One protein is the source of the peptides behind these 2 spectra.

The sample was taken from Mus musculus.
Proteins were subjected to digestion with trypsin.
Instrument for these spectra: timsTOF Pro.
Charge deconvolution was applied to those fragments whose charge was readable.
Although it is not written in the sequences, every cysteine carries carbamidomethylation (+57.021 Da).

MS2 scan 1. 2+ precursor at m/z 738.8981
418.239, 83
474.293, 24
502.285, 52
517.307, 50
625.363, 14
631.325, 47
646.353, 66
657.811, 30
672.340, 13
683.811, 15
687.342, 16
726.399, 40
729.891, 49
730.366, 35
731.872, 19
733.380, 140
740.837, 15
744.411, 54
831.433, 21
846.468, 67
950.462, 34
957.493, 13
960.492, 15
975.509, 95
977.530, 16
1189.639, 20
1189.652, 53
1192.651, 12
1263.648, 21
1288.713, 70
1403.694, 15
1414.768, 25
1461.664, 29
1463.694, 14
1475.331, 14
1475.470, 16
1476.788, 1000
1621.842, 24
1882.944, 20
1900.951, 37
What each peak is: y_4 at 418.239, y_5 at 517.307, y_6 at 646.353, y_7 at 733.380, y_8 at 846.468, y_9 at 975.509, y_10 at 1189.639, y_11 at 1288.713, b_4 at 502.285, b_5 at 631.325, b_6 at 744.411, b_7 at 831.433, b_8 at 960.492, y_9-18 at 957.493, b_6-18 at 726.399, a_4 at 474.293, prec-18(2+) at 729.891, prec at 1476.788
Proposed peptide: TSVK[hydroxyisobutyryl]ELSEVGSVR (confidence 0.90)

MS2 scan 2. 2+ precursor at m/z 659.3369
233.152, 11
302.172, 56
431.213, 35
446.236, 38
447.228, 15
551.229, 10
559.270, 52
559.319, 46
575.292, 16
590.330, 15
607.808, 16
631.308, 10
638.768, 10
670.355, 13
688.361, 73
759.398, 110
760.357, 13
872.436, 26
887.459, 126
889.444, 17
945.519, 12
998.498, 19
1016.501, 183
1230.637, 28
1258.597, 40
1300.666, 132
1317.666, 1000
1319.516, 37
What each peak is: y_4 at 446.236, y_5 at 559.319, y_6 at 688.361, y_7 at 759.398, y_8 at 887.459, y_9 at 1016.501, y_10 at 1230.637, b_2 at 302.172, b_3 at 431.213, b_4 at 559.270, b_7 at 872.436, y_6-18 at 670.355, y_9-18 at 998.498, prec at 1317.666
Proposed peptide: SK[hydroxyisobutyryl]EQAELEAAR (confidence 0.90)

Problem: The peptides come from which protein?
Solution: Plectin (Plec, Q9QXS1).